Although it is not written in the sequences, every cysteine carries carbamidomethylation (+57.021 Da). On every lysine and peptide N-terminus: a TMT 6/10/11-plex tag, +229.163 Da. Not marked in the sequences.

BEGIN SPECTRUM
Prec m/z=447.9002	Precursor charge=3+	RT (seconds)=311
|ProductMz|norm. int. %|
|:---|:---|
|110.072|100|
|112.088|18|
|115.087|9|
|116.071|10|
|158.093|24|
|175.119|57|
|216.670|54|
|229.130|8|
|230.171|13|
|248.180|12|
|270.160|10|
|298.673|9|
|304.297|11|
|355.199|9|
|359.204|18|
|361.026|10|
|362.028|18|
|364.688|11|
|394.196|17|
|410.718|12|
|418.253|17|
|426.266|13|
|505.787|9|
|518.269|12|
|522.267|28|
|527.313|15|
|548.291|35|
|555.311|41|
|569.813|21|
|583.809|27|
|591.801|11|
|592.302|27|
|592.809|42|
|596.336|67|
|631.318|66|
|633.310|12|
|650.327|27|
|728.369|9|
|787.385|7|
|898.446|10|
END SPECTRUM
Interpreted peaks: 110.072 -> Imm-H, 175.119 -> y1, 555.311 -> b3, 522.267 -> y4, 650.327 -> y5, 158.093 -> y1-NH3, 112.088 -> Imm-R-NH3, 359.204 -> y3, 394.196 -> y6^2, 418.253 -> b2, 527.313 -> a3, 230.171 -> tag ion, 410.718 -> b5^2, 787.385 -> y6
Peptide: TSHHQYPSR - 99%
Modified residues: only the fixed ones
Elemental formula: C55[13C]4H89N18[15N]O17
Monoisotopic mass: 1340.6788 Da
Error: -0.0 ppm
Matched intensity: 43%
Bond coverage: 6 of 8
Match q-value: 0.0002
Observed mass: 1340.679 Da

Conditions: The sample was obtained from Rattus norvegicus. Recorded for this sample: material: adenohypophysis; multiplexed conditions: negative control and GnRH (gonadorelin) treated. The protease here was trypsin. Run on Q Exactive HF, fragmented with HCD.